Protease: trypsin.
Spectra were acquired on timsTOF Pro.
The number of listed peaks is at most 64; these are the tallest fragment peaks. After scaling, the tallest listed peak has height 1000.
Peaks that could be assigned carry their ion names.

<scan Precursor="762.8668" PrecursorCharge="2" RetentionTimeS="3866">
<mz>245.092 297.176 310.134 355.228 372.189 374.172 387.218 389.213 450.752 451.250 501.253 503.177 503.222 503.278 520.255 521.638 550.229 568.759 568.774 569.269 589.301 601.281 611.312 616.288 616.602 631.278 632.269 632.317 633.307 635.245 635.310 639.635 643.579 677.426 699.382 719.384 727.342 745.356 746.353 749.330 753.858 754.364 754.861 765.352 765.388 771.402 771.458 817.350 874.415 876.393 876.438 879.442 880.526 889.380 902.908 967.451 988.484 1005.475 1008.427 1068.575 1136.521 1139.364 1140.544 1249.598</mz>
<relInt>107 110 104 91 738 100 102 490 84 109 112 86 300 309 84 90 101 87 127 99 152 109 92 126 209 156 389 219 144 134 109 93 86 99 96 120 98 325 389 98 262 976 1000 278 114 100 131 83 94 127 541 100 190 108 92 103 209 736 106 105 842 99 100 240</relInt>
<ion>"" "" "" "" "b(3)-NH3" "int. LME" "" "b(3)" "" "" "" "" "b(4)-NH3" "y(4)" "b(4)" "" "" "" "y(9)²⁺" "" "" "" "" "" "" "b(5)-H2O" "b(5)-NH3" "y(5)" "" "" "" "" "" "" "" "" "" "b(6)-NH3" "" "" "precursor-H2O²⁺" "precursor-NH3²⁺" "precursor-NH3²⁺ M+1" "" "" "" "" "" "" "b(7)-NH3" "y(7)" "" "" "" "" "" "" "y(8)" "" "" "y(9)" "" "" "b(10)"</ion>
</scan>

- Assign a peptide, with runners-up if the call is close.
  QFLMEIMEINEK
Posterior probability: 99%

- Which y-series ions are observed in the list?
  y4, y5, y7, y8 and y9.

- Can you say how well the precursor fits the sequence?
  The calculated m/z equals 762.8755; accordingly, the error equals -11.4 ppm.

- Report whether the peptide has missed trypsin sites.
  The peptide contains none.

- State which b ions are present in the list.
  b3, b4 and b10.